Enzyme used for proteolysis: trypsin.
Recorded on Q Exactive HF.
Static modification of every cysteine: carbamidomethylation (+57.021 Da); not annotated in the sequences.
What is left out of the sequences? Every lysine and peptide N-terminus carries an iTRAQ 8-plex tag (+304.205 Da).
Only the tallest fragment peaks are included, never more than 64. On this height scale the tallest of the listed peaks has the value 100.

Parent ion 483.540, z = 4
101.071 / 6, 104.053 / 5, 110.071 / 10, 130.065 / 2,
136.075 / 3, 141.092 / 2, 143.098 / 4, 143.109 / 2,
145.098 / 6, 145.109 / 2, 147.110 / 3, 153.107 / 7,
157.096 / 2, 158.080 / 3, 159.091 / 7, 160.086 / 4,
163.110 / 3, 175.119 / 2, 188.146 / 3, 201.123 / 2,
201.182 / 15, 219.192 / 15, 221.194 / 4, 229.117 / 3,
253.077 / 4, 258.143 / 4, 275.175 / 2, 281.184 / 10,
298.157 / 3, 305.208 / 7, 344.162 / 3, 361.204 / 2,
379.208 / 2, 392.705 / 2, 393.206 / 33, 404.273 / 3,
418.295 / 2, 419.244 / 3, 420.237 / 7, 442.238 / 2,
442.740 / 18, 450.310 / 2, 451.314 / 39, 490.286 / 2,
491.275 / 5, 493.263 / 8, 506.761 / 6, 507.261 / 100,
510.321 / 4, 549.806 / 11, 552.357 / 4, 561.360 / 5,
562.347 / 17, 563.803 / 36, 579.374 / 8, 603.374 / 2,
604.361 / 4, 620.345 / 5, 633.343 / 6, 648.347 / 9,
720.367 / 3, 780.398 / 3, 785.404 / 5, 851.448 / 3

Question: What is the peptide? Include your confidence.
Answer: {"DVEHVEILIQK": "99%"}

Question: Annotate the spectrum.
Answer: b6^2 507.261 | y1 451.314 | b7^2 563.803 | b4^2 393.206 | b5^2 442.740 | y2-17 562.347 | H immonium 110.071 | b3 648.347 | y2 579.374 | b1 420.237 | Q immonium 101.071 | b4 785.404 | b8^2 620.345 | y2-18 561.360 | internal VE 229.117 | internal VE-28 201.123

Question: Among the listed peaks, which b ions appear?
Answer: b1, b3, b4, b5, b6, b7 and b8.